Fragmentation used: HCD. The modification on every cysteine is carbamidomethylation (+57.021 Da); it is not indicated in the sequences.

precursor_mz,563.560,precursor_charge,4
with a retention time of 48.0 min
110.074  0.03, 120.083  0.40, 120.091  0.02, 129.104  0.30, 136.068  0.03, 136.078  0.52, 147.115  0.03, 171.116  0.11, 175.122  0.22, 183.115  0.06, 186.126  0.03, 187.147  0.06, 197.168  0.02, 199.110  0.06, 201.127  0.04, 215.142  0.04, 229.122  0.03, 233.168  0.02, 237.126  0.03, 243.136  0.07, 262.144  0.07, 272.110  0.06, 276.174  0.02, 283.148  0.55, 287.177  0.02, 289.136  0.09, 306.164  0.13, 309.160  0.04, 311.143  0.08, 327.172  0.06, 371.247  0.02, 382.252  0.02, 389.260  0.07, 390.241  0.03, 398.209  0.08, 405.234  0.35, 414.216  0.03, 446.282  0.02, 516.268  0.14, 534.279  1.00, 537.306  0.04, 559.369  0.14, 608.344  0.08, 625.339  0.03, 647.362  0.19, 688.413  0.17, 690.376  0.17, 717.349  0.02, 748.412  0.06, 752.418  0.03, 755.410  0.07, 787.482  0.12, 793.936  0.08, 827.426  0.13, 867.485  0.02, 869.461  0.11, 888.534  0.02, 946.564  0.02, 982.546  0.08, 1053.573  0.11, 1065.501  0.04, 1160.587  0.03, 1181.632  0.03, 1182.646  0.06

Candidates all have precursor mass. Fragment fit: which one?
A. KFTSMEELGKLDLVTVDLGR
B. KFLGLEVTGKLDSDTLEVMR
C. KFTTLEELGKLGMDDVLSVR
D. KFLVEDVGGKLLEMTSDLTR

B, KFLGLEVTGKLDSDTLEVMR. The counts of b and y ions that match are 2 for A, 15 for B, 2 for C and 4 for D.

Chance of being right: 99%
Assigned peaks: 175.12 is y1, 306.16 is y2, 405.23 is y3, 534.28 is y4, 647.36 is y5, 748.41 is y6, 1065.50 is y9, 276.17 is b2, 389.26 is b3, 446.28 is b4, 559.37 is b5, 688.41 is b6, 787.48 is b7, 888.53 is b8, 752.42 is b14^2, 289.14 is y2-NH3, 516.27 is y4-H2O, 1160.59 is y10-H2O, 371.25 is b3-H2O, 186.13 is b3-H2O^2, 793.94 is b15-H2O^2, 171.12 is internal LG, 183.12 is internal VT-H2O, 187.15 is internal TL-CO, 201.13 is internal VT, 215.14 is internal TL, 229.12 is internal EV, 243.14 is internal LE, 287.18 is internal TGK, 120.08 is immonium F